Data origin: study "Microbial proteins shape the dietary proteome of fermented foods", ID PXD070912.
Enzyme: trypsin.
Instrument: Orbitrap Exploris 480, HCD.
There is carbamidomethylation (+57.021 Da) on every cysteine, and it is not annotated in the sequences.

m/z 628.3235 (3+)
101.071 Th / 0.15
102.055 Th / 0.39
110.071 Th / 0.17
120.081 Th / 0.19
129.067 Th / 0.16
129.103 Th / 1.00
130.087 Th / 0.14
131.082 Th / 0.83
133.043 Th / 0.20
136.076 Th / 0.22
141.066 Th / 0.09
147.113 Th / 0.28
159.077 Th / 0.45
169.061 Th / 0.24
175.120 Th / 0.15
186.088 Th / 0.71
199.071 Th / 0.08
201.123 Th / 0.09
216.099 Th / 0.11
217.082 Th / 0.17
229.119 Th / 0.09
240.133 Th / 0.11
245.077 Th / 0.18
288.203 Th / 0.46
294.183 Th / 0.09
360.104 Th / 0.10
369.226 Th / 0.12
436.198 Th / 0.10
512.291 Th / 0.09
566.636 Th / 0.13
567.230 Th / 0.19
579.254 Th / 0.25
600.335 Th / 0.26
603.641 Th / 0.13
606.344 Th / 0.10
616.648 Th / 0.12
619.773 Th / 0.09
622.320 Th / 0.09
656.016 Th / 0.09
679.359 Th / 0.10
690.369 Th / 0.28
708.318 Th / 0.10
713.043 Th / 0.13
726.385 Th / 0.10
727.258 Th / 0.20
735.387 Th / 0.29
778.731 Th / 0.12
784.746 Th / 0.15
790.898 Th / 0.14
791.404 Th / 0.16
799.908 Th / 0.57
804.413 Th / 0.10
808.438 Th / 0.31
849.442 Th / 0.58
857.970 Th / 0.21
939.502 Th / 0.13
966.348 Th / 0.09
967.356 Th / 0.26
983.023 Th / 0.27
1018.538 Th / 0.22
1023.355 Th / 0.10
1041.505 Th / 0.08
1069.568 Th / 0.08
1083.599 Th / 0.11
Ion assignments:
m/z 147.113: y1 +K
m/z 294.183: y2 +F
m/z 512.291: y4 +AF
m/z 606.344: y11^2+
m/z 735.387: y13^2+ +EE
m/z 799.908: y14^2+ +E
m/z 849.442: y15^2+ +V
m/z 186.088: b2 +GQ
m/z 129.103: y1-H2O
m/z 130.087: y1-NH3
m/z 726.385: y13-H2O^2+
m/z 790.898: y14-H2O^2+
m/z 169.061: b2-NH3
m/z 622.320: precursor-H2O^3+
m/z 101.071: imm(Q)
m/z 102.055: imm(E)
m/z 120.081: imm(F)
m/z 791.404: y14-H2O^2+ isotope
Matches:
1. GQVEEEKGGIKTDAFFK: 0.99
Molecular formula: C84H131N21O28
Calculated mass: 1881.9472 Da
Precursor mass error: +0.8 ppm
Bonds covered: 7 of 16
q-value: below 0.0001